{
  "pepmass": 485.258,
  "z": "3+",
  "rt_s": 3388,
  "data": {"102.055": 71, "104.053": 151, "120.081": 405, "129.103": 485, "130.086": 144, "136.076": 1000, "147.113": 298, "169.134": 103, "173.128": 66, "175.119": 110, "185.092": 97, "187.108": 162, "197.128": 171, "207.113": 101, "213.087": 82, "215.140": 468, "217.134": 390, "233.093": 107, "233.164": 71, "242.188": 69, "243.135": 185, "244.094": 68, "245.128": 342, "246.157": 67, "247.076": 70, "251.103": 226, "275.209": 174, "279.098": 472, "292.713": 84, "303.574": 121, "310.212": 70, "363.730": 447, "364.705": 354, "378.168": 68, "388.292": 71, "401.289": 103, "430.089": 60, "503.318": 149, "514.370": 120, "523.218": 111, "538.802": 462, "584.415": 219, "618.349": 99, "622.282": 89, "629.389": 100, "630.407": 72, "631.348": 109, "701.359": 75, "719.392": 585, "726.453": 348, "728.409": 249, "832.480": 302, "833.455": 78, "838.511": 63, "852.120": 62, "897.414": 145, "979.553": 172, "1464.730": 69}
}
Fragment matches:
147.113 → y1
275.209 → y2
503.318 → y4
618.349 → y5
719.392 → y6
832.480 → y7
979.553 → y8
538.802 → y9++
279.098 → b2
378.168 → b3
622.282 → b5
129.103 → y1-H2O
130.086 → y1-NH3
251.103 → a2
169.134 → int VP-CO
197.128 → int VP
215.140 → int IT
217.134 → int PF-CO
245.128 → int PF
102.055 → E immonium
120.081 → F immonium
136.076 → Y immonium
Possible identities: {"YDVPFITDEVKK": "99%"}
Modifications: none | Monoisotopic mass: 1452.7500 Da | Matched intensity: 60% | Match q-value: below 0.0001 | Precursor neutral mass: 1452.752 Da | Order taken from the database: Y1-D2, E9-V10

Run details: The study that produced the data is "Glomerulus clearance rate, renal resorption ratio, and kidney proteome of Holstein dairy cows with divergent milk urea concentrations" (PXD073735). The sample under study is from Bos taurus. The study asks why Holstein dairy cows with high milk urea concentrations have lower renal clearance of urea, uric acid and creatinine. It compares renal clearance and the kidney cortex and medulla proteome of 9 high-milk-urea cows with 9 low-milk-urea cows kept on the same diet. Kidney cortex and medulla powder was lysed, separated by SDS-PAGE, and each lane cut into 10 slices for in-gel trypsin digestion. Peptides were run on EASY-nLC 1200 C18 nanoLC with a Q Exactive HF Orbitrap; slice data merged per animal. Conditions of this sample: strain: German Holstein; material: kidney cortex and medulla; medium: total mixed ration, 15% crude protein. The protease here was trypsin. Instrument | Q Exactive HF.